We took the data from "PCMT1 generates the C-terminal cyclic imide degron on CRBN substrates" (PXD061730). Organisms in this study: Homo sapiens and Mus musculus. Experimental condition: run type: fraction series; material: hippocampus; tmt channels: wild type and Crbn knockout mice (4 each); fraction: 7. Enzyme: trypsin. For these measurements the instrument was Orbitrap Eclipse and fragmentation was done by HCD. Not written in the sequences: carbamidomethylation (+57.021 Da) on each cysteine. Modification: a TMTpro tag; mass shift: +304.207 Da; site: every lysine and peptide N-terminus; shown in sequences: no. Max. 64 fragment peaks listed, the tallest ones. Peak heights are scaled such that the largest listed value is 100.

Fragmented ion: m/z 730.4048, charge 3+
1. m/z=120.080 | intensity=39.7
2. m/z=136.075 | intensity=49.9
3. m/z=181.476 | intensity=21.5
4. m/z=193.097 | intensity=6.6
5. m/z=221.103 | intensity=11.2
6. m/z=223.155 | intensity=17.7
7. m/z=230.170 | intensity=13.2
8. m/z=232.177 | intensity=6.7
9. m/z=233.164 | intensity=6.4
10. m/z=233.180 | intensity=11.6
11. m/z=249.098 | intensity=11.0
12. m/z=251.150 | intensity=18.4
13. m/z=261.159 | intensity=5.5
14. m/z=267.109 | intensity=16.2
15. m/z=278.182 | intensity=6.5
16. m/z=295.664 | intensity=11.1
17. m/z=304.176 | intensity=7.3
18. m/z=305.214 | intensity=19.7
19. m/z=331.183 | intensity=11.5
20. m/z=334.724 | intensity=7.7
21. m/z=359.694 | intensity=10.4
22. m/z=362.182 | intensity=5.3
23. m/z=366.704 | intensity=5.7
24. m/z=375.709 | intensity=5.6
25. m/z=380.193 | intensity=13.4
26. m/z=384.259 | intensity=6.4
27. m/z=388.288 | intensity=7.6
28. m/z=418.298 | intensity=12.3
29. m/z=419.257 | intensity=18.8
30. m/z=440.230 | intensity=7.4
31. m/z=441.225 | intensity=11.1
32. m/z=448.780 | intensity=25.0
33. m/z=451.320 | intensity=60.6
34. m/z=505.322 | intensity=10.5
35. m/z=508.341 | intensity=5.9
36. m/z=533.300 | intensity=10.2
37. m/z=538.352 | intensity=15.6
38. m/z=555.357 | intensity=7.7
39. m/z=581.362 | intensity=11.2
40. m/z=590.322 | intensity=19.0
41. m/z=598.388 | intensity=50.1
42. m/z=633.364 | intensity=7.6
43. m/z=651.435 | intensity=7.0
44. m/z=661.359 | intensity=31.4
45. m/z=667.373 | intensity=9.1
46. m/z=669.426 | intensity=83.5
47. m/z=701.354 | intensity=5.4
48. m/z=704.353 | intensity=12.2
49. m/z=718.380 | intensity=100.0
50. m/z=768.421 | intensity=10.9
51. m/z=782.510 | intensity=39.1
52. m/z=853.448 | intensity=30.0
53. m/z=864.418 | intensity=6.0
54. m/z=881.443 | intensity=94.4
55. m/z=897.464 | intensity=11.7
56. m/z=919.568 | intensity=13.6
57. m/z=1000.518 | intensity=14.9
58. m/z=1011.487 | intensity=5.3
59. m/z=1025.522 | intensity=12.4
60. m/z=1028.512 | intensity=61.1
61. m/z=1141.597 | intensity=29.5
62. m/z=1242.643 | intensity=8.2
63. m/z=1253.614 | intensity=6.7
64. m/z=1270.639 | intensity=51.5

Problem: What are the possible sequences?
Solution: NNGAGYFLEHLAFK (99%)

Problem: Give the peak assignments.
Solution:
120.080,F immonium
136.075,Y immonium
223.155,internal HL-CO
233.164,internal FL-CO
249.098,internal EH-H2O
251.150,internal HL
261.159,internal FL
267.109,internal EH
305.214,tag ion
362.182,internal LEH-H2O
380.193,internal LEH
419.257,b1+
451.320,y1+
533.300,b2+
590.322,b3+
598.388,y2+
633.364,a4+
661.359,b4+
669.426,y3+
701.354,b5-NH3+
704.353,b10++
718.380,b5+
782.510,y4+
853.448,a6+
864.418,b6-NH3+
881.443,b6+
919.568,y5+
1000.518,a7+
1011.487,b7-NH3+
1028.512,b7+
1141.597,b8+
1242.643,a9+
1253.614,b9-NH3+
1270.639,b9+
Probably co-isolated: NFTTEQVTAMLLSK, charge 3, m/z 731.08; its peaks: y2+ 538.352, y3+ 651.435, b3+ 667.373, b4+ 768.421, b5+ 897.464, b6+ 1025.522